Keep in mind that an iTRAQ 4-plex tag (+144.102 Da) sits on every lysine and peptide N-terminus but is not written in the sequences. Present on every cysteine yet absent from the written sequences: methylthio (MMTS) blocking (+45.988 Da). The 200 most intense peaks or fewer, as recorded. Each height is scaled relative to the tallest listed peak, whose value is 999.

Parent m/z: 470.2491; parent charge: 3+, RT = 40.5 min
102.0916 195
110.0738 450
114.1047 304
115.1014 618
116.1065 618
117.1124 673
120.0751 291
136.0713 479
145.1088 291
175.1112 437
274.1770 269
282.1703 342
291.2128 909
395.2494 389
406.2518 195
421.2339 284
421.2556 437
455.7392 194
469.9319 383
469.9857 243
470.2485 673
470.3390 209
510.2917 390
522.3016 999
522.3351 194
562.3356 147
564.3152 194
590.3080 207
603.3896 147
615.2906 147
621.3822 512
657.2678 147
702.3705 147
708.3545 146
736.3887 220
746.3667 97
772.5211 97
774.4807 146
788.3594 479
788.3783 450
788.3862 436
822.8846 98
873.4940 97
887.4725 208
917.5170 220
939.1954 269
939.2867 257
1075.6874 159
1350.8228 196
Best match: HLDYDVTFVR, probability 0.99
Mods: only the fixed ones
Chemical formula: C62[13C]3H97N16[15N]O18
Theoretical neutral mass: 1407.7268 Da
Precursor error: -1.0 ppm
Cleavages seen: 6 of 9
From protein: Cysteine--tRNA ligase 2, cytoplasmic (At5g38830, B3LFA4)
Residues: 62-71
Protein's organism: Arabidopsis thaliana
Stretches of unproven order: D3-Y4, F8-R10
Fragment ions:
y3+	421.2556
y4+	522.3016
y5+	621.3822
y6+	736.3887
b1+	282.1703
b2+	395.2494
b5+	788.3783
precursor+++	470.2485
imm(H)	110.0738
tag ion	145.1088
tag reporter	114.1047
tag reporter	115.1014
tag reporter	116.1065
tag reporter	117.1124

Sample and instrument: Source organism: Arabidopsis thaliana. The sample: material: root; fraction: SCX fraction 48. The proteins had been digested by trypsin. MS/MS acquired on TripleTOF 5600.